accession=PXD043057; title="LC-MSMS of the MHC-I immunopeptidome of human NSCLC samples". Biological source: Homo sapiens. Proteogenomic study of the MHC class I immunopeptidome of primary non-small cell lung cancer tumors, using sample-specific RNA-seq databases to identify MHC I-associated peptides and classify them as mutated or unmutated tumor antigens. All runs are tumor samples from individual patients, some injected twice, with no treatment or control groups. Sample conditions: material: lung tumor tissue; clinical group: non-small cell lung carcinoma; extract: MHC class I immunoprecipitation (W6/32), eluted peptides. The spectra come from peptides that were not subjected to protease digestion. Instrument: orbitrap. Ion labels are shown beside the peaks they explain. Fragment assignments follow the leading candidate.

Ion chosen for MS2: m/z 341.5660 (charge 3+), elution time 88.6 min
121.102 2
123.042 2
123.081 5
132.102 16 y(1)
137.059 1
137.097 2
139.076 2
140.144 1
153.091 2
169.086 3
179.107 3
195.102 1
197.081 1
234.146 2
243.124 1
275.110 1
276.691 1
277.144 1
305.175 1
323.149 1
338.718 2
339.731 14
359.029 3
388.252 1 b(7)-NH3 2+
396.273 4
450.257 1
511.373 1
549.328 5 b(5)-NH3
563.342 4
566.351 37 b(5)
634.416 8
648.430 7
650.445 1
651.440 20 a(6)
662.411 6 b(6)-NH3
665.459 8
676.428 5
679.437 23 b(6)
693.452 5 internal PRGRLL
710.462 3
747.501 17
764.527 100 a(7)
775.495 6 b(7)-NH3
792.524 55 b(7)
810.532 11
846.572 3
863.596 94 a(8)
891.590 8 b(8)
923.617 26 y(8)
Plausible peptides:
  VPRGRLLVL [more likely than not]
  VGRRPLLVL [less likely]
Measured neutral mass: 1021.676 Da